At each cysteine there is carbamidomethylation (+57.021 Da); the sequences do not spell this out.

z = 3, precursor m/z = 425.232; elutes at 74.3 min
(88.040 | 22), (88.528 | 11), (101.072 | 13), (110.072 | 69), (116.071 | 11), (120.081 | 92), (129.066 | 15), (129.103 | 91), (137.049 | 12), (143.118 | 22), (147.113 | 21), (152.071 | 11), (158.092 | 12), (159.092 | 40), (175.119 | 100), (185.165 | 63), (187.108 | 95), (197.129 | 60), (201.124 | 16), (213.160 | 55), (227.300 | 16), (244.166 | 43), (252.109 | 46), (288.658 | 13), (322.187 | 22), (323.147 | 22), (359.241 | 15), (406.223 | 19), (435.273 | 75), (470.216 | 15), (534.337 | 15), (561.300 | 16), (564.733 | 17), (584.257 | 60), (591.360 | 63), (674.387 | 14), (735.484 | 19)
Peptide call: NHAFNVGVLFR
Confidence: very high
Mods: none | Calculated mass: 1272.6727 Da | Intensity explained: 54% | Source protein: fumarylacetoacetase (Pden_3548, A1B7X4) | Position in protein: 125-135 | Protein's organism: Paracoccus denitrificans
Fragment ions:
(88.040 | 22) ?, (88.528 | 11) ?, (101.072 | 13) ?, (110.072 | 69) immonium H, (116.071 | 11) ?, (120.081 | 92) immonium F, (129.066 | 15) ?, (129.103 | 91) ?, (137.049 | 12) ?, (143.118 | 22) ?, (147.113 | 21) ?, (152.071 | 11) ?, (158.092 | 12) y1-NH3, (159.092 | 40) ?, (175.119 | 100) y1, (185.165 | 63) int VL-CO, (187.108 | 95) ?, (197.129 | 60) ?, (201.124 | 16) ?, (213.160 | 55) int VL, (227.300 | 16) ?, (244.166 | 43) ?, (252.109 | 46) b2, (288.658 | 13) ?, (322.187 | 22) y2, (323.147 | 22) b3, (359.241 | 15) ?, (406.223 | 19) ?, (435.273 | 75) y3, (470.216 | 15) b4, (534.337 | 15) y4, (561.300 | 16) ?, (564.733 | 17) ?, (584.257 | 60) b5, (591.360 | 63) y5, (674.387 | 14) ?, (735.484 | 19) ?

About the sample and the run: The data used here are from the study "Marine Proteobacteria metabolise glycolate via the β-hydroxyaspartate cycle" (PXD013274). The sample under study is from Paracoccus denitrificans PD1222. Recorded for this sample: strain: PD1222; material: cells; time: mid-exponential phase; extract: SDS lysate, tryptic peptides (SP3). Digested with trypsin. What were the spectra measured on? Q Exactive.